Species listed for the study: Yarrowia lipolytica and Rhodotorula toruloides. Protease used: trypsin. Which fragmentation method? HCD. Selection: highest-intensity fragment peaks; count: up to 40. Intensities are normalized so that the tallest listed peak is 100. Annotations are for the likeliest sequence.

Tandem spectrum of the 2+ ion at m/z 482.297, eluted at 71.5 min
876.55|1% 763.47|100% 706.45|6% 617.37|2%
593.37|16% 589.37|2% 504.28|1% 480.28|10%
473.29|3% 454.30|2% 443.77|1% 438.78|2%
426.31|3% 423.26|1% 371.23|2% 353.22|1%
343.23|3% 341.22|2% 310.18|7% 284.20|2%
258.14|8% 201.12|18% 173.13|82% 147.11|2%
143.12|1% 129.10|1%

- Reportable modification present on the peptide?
  Nope.

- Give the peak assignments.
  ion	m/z
y1	147.11
y2	310.18
y3	423.26
y4	480.28
y5	593.37
y6	706.45
y7	763.47
y8	876.55
y8 2+	438.78
b2	201.12
b3	258.14
b4	371.23
y1-H2O	129.10
b4-H2O	353.22
a2	173.13
a4	343.23
precursor-H2O 2+	473.29
int. LGL	284.20
int. GLLG	341.22

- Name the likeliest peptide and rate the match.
  SLGLLGLYK
ID confidence: 0.99

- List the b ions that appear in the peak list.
  b2, b3 and b4.

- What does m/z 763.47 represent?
  m/z 763.47 is identified as y7, representing the last 7 residues (GLLGLYK), charge 1+.